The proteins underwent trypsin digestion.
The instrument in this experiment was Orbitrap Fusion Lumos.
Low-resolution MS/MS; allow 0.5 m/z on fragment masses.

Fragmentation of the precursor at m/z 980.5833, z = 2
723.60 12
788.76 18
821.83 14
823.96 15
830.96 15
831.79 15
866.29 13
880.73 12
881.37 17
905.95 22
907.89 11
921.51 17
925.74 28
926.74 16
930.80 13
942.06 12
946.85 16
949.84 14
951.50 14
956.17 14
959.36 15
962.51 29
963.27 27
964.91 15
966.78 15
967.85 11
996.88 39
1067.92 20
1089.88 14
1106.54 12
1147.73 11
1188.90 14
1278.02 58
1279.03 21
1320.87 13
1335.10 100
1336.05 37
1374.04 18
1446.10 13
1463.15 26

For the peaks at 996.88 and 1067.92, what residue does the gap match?
The interval measures 71.04 and matches alanine (A), residue mass 71.04.

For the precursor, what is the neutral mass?
In daltons, 1959.152, from (m/z − 1.00728) × 2.

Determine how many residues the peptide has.
It contains 19 residues.

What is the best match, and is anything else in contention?
SLLALQGPLAASTLQHLVK
Confidence in the match: 0.99

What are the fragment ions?
m/z 788.76: y_15++
m/z 821.83: y_7-NH3
m/z 907.89: y_8-H2O or b_18++
m/z 925.74: y_8
m/z 926.74: y_8 isotope
m/z 946.85: b_10-H2O
m/z 964.91: b_10
m/z 996.88: y_9
m/z 1067.92: y_10
m/z 1278.02: y_12
m/z 1279.03: y_12 isotope
m/z 1335.10: y_13
m/z 1336.05: y_13 isotope
m/z 1446.10: y_14-NH3
m/z 1463.15: y_14

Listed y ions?
y8, y9, y10, y12, y13, y14 and y15.

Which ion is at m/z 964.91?
You are looking at b_10 at m/z 964.91, which corresponds to the first 10 residues (SLLALQGPLA), charge 1+.

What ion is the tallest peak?
The signal at m/z 1335.10 is annotated y_13: the last 13 residues (GPLAASTLQHLVK), charge 1+.

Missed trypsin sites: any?
None present.